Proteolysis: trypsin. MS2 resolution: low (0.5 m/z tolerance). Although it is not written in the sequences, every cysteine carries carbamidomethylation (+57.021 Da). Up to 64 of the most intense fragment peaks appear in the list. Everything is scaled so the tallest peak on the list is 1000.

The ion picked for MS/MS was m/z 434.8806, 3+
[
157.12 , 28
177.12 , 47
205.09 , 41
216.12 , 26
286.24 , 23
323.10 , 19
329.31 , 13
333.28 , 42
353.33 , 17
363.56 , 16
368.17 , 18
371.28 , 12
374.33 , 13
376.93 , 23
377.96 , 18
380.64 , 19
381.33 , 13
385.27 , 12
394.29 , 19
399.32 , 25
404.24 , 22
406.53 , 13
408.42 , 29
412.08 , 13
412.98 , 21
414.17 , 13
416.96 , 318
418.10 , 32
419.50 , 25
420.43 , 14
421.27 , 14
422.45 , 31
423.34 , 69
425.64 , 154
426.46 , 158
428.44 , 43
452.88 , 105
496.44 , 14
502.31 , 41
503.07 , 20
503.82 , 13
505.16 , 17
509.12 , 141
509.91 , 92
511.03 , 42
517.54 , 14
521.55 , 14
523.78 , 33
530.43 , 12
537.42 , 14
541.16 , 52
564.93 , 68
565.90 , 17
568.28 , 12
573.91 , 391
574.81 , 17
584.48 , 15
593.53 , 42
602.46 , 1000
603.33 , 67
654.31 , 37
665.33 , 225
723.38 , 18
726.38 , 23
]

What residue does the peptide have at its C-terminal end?
Lysine, K.

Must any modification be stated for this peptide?
Modifications to report: none.

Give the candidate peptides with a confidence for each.
VGELAQHFCNK [almost certain, 99%]

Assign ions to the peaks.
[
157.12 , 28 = b2
177.12 , 47 = unknown
205.09 , 41 = unknown
216.12 , 26 = unknown
286.24 , 23 = b3
323.10 , 19 = unknown
329.31 , 13 = unknown
333.28 , 42 = unknown
353.33 , 17 = unknown
363.56 , 16 = unknown
368.17 , 18 = unknown
371.28 , 12 = unknown
374.33 , 13 = unknown
376.93 , 23 = unknown
377.96 , 18 = unknown
380.64 , 19 = unknown
381.33 , 13 = unknown
385.27 , 12 = unknown
394.29 , 19 = unknown
399.32 , 25 = b4
404.24 , 22 = y3-NH3
406.53 , 13 = unknown
408.42 , 29 = unknown
412.08 , 13 = unknown
412.98 , 21 = unknown
414.17 , 13 = unknown
416.96 , 318 = y6++
418.10 , 32 = unknown
419.50 , 25 = unknown
420.43 , 14 = unknown
421.27 , 14 = unknown
422.45 , 31 = unknown
423.34 , 69 = unknown
425.64 , 154 = unknown
426.46 , 158 = unknown
428.44 , 43 = unknown
452.88 , 105 = y7++
496.44 , 14 = unknown
502.31 , 41 = unknown
503.07 , 20 = unknown
503.82 , 13 = unknown
505.16 , 17 = unknown
509.12 , 141 = y8++
509.91 , 92 = unknown
511.03 , 42 = unknown
517.54 , 14 = unknown
521.55 , 14 = unknown
523.78 , 33 = unknown
530.43 , 12 = unknown
537.42 , 14 = unknown
541.16 , 52 = unknown
564.93 , 68 = unknown
565.90 , 17 = unknown
568.28 , 12 = unknown
573.91 , 391 = y9++
574.81 , 17 = unknown
584.48 , 15 = unknown
593.53 , 42 = unknown
602.46 , 1000 = y10++
603.33 , 67 = unknown
654.31 , 37 = unknown
665.33 , 225 = unknown
723.38 , 18 = unknown
726.38 , 23 = unknown
]

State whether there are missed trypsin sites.
None.

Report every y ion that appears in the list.
y6, y7, y8, y9 and y10.

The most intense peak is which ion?
The peak at m/z 602.46 is y10++: the last 10 residues (GELAQHFCNK), charge 2+.

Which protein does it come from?
T-complex protein 1 subunit theta (CGI_10002375, K1R0S3), residues 517 to 527; the same sequence is also encoded elsewhere (other genes: 3).